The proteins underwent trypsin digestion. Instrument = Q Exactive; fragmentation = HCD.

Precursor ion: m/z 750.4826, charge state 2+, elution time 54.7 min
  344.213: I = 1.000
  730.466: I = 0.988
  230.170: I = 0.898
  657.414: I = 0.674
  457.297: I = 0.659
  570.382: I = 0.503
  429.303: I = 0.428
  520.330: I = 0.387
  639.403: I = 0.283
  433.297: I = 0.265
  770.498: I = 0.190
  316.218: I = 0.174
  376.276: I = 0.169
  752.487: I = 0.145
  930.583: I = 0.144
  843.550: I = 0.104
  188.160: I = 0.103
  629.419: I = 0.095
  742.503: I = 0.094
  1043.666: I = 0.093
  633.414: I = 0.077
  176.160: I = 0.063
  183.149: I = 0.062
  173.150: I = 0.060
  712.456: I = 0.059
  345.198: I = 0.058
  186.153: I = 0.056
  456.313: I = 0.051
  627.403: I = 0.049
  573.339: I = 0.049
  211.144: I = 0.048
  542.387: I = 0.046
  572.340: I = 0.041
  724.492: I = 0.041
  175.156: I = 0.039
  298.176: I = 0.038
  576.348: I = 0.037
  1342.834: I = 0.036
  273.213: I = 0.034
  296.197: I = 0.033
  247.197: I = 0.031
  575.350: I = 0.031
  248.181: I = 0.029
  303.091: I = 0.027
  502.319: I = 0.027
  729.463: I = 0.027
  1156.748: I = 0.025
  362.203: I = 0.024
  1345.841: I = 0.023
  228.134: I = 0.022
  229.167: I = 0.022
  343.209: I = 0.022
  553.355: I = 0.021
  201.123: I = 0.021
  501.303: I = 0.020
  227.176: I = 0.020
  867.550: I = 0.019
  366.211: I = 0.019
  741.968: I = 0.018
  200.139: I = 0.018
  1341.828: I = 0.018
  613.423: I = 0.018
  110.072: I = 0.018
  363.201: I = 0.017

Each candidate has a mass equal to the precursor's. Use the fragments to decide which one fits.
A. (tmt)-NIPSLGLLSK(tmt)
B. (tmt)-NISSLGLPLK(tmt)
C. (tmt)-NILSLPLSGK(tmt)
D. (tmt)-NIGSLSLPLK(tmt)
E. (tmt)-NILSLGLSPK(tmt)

(tmt)-NILSLPLSGK(tmt), candidate C. Totals of matched b and y ions: 5 for A, 5 for B, 15 for C, 5 for D and 11 for E.

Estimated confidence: 99%
What each peak is:
b1	344.213
y5	730.466
cleaved tag	230.170
b4	657.414
b2	457.297
b3	570.382
a2	429.303
y3	520.330
b4-H2O	639.403
y2	433.297
b5	770.498
a1	316.218
y1	376.276
b5-H2O	752.487
y7	930.583
y6	843.550
a4	629.419
a5	742.503
y8	1043.666
y4	633.414
int. LP-CO	183.149
y5-H2O	712.456
int. LP	211.144
a3	542.387
int. SLP	298.176
y3-H2O	502.319
y9	1156.748
b3-NH3	553.355
int. LS	201.123
int. IL	227.176
b6	867.550
precursor-NH3++	741.968